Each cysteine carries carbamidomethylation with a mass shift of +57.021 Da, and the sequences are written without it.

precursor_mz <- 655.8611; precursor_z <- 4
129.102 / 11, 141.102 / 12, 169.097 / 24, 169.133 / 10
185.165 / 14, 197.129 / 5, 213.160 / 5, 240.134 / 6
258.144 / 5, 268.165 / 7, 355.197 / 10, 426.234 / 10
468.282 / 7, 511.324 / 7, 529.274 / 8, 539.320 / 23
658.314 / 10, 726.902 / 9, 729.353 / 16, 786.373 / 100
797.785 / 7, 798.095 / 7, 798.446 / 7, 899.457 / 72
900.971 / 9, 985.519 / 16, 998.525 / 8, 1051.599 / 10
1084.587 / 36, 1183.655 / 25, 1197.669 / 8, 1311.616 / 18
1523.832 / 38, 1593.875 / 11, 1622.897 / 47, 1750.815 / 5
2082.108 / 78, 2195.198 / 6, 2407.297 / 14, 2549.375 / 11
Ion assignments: {"529.27": "y5", "658.31": "y6 +E", "729.35": "y7 +A", "786.37": "y8 +G", "899.46": "y9 +L", "998.53": "y10 +V", "900.97": "y19^2", "2082.11": "y22 +PLA", "2195.20": "y23 +L", "2549.38": "y27", "169.10": "b2 +AP", "268.17": "b3 +V", "355.20": "b4 +S", "426.23": "b5 +A", "539.32": "b6 +L", "726.90": "b16^2", "1523.83": "b17 +A", "1622.90": "b18 +V", "129.10": "y1-H2O", "141.10": "a2", "511.32": "a6", "169.13": "internal-PV-CO", "185.17": "internal-VL-CO", "197.13": "internal-PV", "213.16": "internal-VL", "240.13": "internal-VSA-H2O", "258.14": "internal-VSA", "468.28": "internal-PVSAL"}
Matches:
* APVSALPLAPNHLGGGAVVLGAESHASK, confident, 99%
Mods: none
Elemental formula: C116H190N34O35
Monoisotopic mass: 2619.4133 Da
Mass error: +0.8 ppm
Share of listed intensity explained: 78%
Bonds covered: 15 of 27
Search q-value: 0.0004
Species: Homo sapiens
Order not shown by the fragments: P7-A9, P10-G16, S24-K28

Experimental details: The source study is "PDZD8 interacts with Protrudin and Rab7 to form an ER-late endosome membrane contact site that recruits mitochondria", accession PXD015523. The sample was prepared from Homo sapiens. Sample details: strain: HCT116; material: cells; treatment: DSP crosslinking; extract: immunoprecipitation, on-bead tryptic digest. The digest was prepared with trypsin. Instrument | Q Exactive Plus. Processing: isotope clusters collapsed and converted to charge 1; other peaks left as measured.